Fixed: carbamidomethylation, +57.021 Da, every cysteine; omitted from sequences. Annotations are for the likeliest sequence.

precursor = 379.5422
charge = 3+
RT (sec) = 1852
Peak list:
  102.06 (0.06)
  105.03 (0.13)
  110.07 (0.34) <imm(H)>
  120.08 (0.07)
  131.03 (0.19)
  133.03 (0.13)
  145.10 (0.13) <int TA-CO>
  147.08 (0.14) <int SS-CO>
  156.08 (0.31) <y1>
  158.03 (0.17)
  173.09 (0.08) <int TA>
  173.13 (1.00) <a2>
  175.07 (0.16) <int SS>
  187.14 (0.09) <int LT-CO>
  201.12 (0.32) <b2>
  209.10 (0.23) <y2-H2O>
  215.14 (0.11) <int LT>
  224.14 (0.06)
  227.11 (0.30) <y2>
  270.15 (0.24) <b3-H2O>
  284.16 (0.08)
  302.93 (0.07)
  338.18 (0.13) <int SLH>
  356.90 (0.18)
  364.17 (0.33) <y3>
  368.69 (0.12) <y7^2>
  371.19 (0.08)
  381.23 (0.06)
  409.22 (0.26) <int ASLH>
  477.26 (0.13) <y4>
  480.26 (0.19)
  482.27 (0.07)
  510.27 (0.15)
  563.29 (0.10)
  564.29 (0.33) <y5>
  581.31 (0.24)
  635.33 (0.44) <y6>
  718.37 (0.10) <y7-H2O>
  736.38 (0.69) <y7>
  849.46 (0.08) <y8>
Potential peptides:
#1 ISSLTASLHAH [99%]
PTMs: none
Chemical formula: C49H81N15O16
Precursor error: +5.4 ppm
Share of listed intensity explained: 75%
Cleavages seen: 9 of 10
Protein: Nucleolar protein 12 (NOL12, Q9UGY1)
Position in protein: 161-171
Organism: Homo sapiens
Neutral mass: 1135.605 Da

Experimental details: Material from Homo sapiens was analysed. Conditions of this sample: strain: HEK293; material: cells; fraction: 11. Fragmentation by HCD.